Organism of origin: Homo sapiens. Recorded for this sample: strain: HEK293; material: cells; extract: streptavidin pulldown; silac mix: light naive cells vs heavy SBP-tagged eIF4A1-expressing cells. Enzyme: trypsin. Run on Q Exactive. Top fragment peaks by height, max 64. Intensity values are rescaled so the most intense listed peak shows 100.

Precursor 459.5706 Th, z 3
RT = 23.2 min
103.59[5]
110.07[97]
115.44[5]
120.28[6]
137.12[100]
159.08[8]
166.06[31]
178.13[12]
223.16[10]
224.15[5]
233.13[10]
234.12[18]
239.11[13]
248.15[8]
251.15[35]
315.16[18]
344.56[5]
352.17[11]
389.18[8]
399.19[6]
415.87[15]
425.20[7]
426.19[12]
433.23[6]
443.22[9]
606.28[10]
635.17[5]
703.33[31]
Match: IHTGEK[Label:13C(6)15N(2)]PYQC[Carbamidomethyl]K[Label:13C(6)15N(2)]
Certainty: low
Other candidates: LHTGEK[Label:13C(6)15N(2)]PYQC[Carbamidomethyl]K[Label:13C(6)15N(2)] - low
Mass alone cannot separate the I and L versions.
Assignments, taking the likeliest candidate:
137.12: y1-18
110.07: Imm-H
251.15: b2
703.33: y5
315.16: y2
239.11: int HT
426.19: y3-17
352.17: y5^2
606.28: y4
223.16: a2
443.22: y3
389.18: int PYQ
159.08: int TG
425.20: y3-18